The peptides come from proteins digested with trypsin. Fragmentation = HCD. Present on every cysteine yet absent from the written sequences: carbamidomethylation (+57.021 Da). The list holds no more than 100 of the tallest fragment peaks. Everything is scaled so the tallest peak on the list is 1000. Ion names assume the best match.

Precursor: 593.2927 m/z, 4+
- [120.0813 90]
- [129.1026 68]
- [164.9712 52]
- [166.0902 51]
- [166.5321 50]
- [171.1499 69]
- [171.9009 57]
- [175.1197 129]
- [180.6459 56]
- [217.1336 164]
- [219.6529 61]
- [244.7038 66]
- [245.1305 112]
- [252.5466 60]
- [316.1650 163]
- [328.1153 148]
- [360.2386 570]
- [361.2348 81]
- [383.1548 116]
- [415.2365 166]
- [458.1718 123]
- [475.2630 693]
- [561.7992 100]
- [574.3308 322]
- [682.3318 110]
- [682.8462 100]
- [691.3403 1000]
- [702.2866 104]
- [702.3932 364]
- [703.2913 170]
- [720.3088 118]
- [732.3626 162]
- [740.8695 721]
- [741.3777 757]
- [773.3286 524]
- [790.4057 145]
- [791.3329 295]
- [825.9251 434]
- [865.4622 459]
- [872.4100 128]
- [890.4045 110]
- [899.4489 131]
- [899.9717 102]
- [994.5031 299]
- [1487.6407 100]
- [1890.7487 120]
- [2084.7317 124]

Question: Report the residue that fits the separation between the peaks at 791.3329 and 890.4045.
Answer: gap=99.0716; residue=valine (V); residue mass=99.0684

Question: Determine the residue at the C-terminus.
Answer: R, arginine.

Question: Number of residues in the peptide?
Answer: Its length is 21 residues.

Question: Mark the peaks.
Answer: {"691.3403": "y12++", "741.3777": "y13++ isotope", "740.8695": "y13++", "475.2630": "y4", "360.2386": "y3", "773.3286": "b7-H2O", "865.4622": "y7", "825.9251": "y15++", "702.3932": "y6", "574.3308": "y5", "994.5031": "y8", "791.3329": "b7", "415.2365": "int. PFAV", "217.1336": "int. PF-CO", "316.1650": "int. PFA", "732.3626": "y13-NH3++", "328.1153": "b3-NH3", "790.4057": "y14++", "899.4489": "y16++", "175.1197": "y1", "872.4100": "b8-H2O", "458.1718": "b4-H2O", "720.3088": "b6", "245.1305": "int. PF", "682.3318": "y12-H2O++", "890.4045": "b8", "702.2866": "b6-H2O", "561.7992": "y9++", "120.0813": "F immonium"}

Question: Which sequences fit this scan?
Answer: QESMPFAVVGSDKEYQVN(+0.98)GKR
Conf.: 0.99

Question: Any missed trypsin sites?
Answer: 2 found, after K13 and K20.